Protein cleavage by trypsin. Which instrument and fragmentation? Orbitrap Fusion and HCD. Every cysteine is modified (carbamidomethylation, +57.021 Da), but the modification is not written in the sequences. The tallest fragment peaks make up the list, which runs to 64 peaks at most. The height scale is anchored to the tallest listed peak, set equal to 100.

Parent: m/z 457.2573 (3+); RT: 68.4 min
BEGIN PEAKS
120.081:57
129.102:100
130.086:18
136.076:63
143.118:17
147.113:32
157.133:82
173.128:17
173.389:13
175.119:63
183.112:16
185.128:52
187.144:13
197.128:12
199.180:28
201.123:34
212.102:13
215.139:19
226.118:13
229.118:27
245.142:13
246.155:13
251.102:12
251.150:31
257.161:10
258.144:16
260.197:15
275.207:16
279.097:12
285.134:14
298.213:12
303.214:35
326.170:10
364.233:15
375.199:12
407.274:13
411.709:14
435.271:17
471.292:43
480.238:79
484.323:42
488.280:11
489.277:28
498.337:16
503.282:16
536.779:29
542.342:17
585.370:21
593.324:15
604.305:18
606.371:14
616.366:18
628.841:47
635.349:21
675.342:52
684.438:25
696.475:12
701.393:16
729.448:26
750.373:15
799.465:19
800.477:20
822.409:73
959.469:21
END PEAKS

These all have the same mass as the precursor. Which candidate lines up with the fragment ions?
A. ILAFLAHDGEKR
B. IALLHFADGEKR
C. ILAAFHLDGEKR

The peptide is IALLHFADGEKR (B).

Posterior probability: 99%
Annotation: 120.081: imm F; 157.133: a2; 175.119: y1; 185.128: b2; 245.142: y4(2+); 251.150: internal LH; 258.144: internal EK; 285.134: internal HF; 298.213: b3; 303.214: y2; 364.233: internal LLH; 411.709: y7(2+); 435.271: internal ALLH; 480.238: y8(2+); 489.277: y4; 536.779: y9(2+); 593.324: y10(2+); 604.305: y5; 628.841: y11(2+); 675.342: y6; 822.409: y7; 959.469: y8